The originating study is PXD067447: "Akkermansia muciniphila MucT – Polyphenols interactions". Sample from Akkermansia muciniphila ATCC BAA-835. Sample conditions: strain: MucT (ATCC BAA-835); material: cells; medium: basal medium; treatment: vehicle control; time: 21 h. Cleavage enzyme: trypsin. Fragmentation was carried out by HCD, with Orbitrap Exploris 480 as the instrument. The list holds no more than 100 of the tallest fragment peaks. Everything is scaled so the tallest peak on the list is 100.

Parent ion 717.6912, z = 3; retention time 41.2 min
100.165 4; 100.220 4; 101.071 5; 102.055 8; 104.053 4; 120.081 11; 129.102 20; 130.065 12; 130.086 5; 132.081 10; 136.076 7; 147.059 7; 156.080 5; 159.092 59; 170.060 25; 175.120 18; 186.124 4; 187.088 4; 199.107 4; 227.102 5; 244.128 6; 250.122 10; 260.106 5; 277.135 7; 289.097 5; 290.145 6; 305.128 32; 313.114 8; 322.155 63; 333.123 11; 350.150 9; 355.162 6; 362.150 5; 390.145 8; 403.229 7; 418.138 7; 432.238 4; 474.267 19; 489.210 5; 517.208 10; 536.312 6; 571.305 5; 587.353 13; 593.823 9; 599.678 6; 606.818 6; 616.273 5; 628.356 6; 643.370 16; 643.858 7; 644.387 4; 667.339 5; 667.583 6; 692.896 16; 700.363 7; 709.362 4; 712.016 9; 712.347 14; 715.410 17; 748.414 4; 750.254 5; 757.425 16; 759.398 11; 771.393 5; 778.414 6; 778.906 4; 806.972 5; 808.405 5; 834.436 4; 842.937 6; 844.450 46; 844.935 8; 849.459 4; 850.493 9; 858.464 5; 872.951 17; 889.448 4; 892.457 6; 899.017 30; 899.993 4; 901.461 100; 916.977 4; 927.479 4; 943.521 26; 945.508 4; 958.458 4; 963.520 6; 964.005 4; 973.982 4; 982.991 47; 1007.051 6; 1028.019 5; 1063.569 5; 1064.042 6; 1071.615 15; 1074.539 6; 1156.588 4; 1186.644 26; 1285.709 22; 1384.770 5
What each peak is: [(901.461, "y16(2+)"), (322.155, "a2"), (159.092, "Imm-W"), (982.991, "y17(2+)"), (844.450, "y7"), (943.521, "y8"), (1186.644, "y10"), (1285.709, "y11"), (474.267, "y4"), (175.120, "y1"), (715.410, "y6"), (872.951, "y15(2+)"), (692.896, "y12(2+)"), (757.425, "y13(2+)"), (1071.615, "y9"), (712.347, "prec-NH3(3+) iso1"), (587.353, "y5"), (712.016, "prec-NH3(3+)"), (350.150, "b2"), (593.823, "y10(2+)"), (102.055, "Imm-E"), (403.229, "y3"), (418.138, "int(GGC(+71.04)E)"), (136.076, "Imm-Y"), (244.128, "int(DK)"), (536.312, "y9(2+)"), (892.457, "y16-H2O(2+)"), (290.145, "y2"), (1384.770, "y12"), (101.071, "Imm-Q"), (289.097, "int(GGC(+71.04))"), (748.414, "y13-H2O(2+)"), (973.982, "y17-H2O(2+)")]
What it could be: {"WYGGC(+71.04)EVVDKVEQLAIDR": "70%", "other": "30%"}
Neutral mass: 2150.052 Da